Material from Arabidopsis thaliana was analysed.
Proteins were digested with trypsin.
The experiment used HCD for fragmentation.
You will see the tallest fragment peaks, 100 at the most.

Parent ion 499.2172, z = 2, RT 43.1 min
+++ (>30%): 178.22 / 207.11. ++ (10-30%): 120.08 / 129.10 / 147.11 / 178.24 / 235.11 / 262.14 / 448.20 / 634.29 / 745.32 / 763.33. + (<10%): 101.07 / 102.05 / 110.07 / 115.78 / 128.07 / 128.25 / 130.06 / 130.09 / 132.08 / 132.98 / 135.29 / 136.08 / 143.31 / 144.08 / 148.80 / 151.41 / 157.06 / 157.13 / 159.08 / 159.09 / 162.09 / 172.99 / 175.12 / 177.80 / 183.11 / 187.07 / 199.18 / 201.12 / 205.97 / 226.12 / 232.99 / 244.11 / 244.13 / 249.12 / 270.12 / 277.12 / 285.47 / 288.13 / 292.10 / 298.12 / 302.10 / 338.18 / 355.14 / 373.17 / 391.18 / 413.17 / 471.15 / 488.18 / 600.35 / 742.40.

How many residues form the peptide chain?
8 amino acid residues.

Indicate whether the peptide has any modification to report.
Nope.

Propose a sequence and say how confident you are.
SFEWGEDK
Reliability: confident, 99%
Other contenders: none

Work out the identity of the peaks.
147.11: y1 | 262.14: y2 | 391.18: y3 | 448.20: y4 | 634.29: y5 | 763.33: y6 | 235.11: b2 | 129.10: y1-H2O | 130.09: y1-NH3 | 244.13: y2-H2O | 373.17: y3-H2O | 745.32: y6-H2O | 207.11: a2 | 159.08: GE-CO internal | 187.07: GE internal | 249.12: FE-CO internal | 277.12: FE internal | 302.10: GED internal | 488.18: WGED internal | 102.05: imm E | 120.08: imm F | 159.09: imm W

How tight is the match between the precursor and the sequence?
theoretical_mz=499.2167; error=+1.0 ppm.